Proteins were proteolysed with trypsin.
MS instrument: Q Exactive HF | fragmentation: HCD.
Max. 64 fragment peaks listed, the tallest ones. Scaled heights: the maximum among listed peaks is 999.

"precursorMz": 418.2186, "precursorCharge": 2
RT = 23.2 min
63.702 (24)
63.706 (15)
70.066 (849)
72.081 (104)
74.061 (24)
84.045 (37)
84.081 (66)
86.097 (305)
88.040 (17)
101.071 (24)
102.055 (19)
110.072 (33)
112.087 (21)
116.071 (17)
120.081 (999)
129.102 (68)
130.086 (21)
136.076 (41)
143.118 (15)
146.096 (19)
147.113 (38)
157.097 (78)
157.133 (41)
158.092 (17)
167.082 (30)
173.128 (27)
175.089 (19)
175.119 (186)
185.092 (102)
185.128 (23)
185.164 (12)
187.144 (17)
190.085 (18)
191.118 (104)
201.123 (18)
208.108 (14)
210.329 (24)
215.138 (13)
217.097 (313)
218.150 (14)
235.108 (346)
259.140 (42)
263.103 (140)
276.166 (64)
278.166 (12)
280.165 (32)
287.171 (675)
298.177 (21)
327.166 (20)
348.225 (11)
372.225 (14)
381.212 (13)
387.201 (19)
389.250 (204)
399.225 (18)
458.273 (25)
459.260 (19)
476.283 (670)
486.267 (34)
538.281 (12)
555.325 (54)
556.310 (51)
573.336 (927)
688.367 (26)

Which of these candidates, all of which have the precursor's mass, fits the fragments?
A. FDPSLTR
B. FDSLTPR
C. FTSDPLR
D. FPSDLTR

Choose A, FDPSLTR. Count the b and y ions that match: 8 for A, 5 for B, 2 for C and 4 for D.

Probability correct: 99%
Labelled peaks: 70.07 Imm-P; 74.06 Imm-T; 86.10 Imm-L/I; 88.04 Imm-D; 112.09 Imm-R-NH3; 120.08 Imm-F; 157.10 internal PS-CO; 158.09 y(1)-NH3; 167.08 internal PS-H2O; 173.13 internal SL-CO; 175.12 y(1); 185.09 internal PS; 187.14 internal LT-CO; 201.12 internal SL; 215.14 internal LT; 235.11 a(2); 259.14 y(2)-NH3; 263.10 b(2); 276.17 y(2); 278.17 y(5)-H2O 2+; 280.17 internal PSL-H2O; 287.17 y(5) 2+; 298.18 internal PSL; 372.23 y(3)-NH3; 389.25 y(3); 399.23 internal PSLT; 458.27 y(4)-H2O; 459.26 y(4)-NH3; 476.28 y(4); 555.33 y(5)-H2O; 556.31 y(5)-NH3; 573.34 y(5); 688.37 y(6)